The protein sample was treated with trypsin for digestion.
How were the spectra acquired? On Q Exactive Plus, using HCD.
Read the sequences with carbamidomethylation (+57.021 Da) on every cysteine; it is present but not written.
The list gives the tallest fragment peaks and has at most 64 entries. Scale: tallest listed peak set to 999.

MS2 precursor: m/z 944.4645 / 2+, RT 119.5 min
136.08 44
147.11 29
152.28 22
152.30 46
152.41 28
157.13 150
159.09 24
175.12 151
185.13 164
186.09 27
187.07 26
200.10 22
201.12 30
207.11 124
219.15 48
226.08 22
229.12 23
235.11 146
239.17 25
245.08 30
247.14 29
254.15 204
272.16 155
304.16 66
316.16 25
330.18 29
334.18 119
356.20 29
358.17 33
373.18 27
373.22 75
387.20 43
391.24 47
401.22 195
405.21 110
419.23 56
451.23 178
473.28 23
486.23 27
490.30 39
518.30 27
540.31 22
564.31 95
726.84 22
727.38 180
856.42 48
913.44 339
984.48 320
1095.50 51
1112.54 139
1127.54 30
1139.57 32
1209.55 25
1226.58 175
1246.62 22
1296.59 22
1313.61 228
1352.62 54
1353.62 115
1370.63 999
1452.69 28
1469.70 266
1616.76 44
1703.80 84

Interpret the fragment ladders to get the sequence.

Taking the precursor at m/z 944.4645 with its charge of 2+, we get a neutral mass of 1886.914 Da.

Take water plus a proton (19.018) as the start and read the y series from the C-terminus:
y1 175.12: +156.10 = R
y2 304.16: +129.04 = E
y3 451.23: +147.07 = F
y4 564.31: +113.08 = L/I
y5 727.38: +163.07 = Y
y6 856.42: +129.04 = E
y7 913.44: +57.02 = G
y8 984.48: +71.04 = A
y9 1112.54: +128.06 = Q
y10 1226.58: +114.04 = N
y11 1313.61: +87.03 = S
y12 1370.63: +57.02 = G
y13 1469.70: +99.07 = V
y14 1616.76: +147.06 = F
y15 1703.80: +87.04 = S
Delta mass, final y ion to intact peptide (MH+): 184.12 = a gap that could be A + L/I

The b ions, taken from the N-terminus, build up from a proton (1.007):
b2 185.13: +184.12 = a gap that could be A + L/I
b3 272.16: +87.03 = S
b4 419.23: +147.07 = F
b5 518.30: +99.07 = V

These singly charged ions give only part of the sequence: (184.12 Da)SFVGSNQAGEYLFER. L is written for L/I.

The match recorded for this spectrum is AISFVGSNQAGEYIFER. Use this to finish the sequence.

Gap 184.12 -> AI (184.121)
Whole peptide: calculated 1886.916 Da, measured 1886.914.

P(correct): 99%
Matched peaks:
175.12  y1
304.16  y2
451.23  y3
564.31  y4
727.38  y5
856.42  y6
913.44  y7
984.48  y8
1112.54  y9
1226.58  y10
1313.61  y11
1370.63  y12
1469.70  y13
1616.76  y14
1703.80  y15
185.13  b2
272.16  b3
419.23  b4
518.30  b5
1095.50  y9-NH3
1209.55  y10-NH3
1296.59  y11-NH3
1352.62  y12-H2O
1353.62  y12-NH3
726.84  y13-NH3++
254.15  b3-H2O
401.22  b4-H2O
157.13  a2
490.30  a5
187.07  internal GE
200.10  internal QA
201.12  internal IS
207.11  internal SF-CO
219.15  internal FV-CO
235.11  internal SF
247.14  internal FV
316.16  internal SFV-H2O
334.18  internal SFV
358.17  internal VGSN
136.08  immonium Y